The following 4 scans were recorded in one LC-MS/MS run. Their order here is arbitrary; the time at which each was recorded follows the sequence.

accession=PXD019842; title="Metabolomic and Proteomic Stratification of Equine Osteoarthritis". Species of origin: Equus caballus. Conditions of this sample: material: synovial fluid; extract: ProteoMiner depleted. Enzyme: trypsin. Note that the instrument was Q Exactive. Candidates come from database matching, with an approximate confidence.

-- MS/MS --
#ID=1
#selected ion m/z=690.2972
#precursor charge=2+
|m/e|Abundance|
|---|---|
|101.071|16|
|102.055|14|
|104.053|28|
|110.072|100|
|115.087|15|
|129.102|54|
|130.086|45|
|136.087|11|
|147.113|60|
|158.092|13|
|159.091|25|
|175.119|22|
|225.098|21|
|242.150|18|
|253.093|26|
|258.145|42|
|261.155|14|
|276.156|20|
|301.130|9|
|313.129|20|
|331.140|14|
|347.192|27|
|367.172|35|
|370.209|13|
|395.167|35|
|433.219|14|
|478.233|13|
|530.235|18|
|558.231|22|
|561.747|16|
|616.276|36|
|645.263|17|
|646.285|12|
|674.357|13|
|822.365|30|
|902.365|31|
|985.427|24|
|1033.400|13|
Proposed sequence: AADHYSEQMAEK (confidence 99%)
Peaks accounted for:
mz,ion
110.07,H immonium
147.11,y1
129.10,y1-H2O
130.09,y1-NH3
258.15,y2-H2O
367.17,a4
395.17,b4
902.37,b8
822.37,y7
104.05,M immonium
347.19,y3
253.09,int DH
985.43,y8
558.23,b5
225.10,int DH-CO
276.16,y2
530.24,a5
645.26,b6
561.75,y9²⁺
101.07,Q immonium
115.09,a2
102.06,E immonium
1033.40,b9
478.23,y4
301.13,int HY
Retention time: 27.5 min

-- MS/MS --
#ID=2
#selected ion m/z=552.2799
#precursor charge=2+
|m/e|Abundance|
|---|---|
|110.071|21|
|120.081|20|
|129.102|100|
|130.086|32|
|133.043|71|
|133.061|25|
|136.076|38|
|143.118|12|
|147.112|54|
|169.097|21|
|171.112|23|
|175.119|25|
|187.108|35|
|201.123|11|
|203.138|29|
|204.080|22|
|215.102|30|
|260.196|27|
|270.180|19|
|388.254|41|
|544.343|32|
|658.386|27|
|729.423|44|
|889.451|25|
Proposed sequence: VDC(cam)ANGVGALK (confidence 99%)
Peaks accounted for:
mz,ion
129.10,y1-H2O
133.04,C(cam) immonium
147.11,y1
729.42,y8
388.25,y4
187.11,a2
130.09,y1-NH3
544.34,y6
215.10,b2
260.20,y2
658.39,y7
889.45,y9
Retention time: 32.7 min

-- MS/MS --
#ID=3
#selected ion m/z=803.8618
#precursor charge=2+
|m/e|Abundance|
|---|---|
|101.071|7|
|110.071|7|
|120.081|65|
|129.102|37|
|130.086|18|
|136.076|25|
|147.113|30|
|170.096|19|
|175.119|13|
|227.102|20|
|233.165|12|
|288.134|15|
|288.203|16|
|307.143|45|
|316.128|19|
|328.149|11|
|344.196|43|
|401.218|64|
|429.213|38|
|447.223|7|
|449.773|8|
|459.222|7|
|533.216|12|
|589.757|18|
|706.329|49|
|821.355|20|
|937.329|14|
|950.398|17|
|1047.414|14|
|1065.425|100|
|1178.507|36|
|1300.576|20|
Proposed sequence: (pyro)-QGFLIDEDQRDC(cam)K (confidence 99%)
Peaks accounted for:
mz,ion
1065.43,y8
120.08,F immonium
401.22,a4
706.33,y5
307.14,y2
429.21,b4
129.10,y1-H2O
1178.51,y9
147.11,y1
1300.58,b11
821.36,y6
316.13,b3
589.76,y9²⁺
130.09,y1-NH3
950.40,y7
288.13,a3
1047.41,y8-H2O
533.22,y8²⁺
101.07,Q immonium
Retention time: 52.0 min

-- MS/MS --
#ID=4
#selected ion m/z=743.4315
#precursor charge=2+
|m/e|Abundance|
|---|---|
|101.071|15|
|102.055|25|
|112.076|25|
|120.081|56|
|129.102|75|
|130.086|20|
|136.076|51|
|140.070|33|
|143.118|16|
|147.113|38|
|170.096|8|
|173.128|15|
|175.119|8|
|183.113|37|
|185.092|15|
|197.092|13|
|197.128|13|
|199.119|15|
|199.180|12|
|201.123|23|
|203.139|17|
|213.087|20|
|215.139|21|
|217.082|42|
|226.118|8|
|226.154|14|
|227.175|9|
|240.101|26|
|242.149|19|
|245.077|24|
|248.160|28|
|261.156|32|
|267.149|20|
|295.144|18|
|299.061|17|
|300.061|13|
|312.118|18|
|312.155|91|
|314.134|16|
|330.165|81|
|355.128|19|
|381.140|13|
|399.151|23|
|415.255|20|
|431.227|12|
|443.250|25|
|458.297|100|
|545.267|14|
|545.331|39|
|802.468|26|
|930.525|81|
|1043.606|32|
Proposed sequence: ISEILGAGTVSPLTK (confidence 99%)
Peaks accounted for:
mz,ion
458.30,y4
312.16,b3-H2O
930.53,y10
330.17,b3
129.10,y1-H2O
217.08,int SE
545.33,y5
147.11,y1
183.11,b2-H2O
1043.61,y11
248.16,y2
802.47,y8
102.06,E immonium
443.25,b4
201.12,b2
215.14,int LT
415.26,a4
130.09,y1-NH3
242.15,int LGA
185.09,int SP
173.13,a2
197.13,int LT-H2O
199.18,int IL-CO
227.18,int IL
Retention time: 54.9 min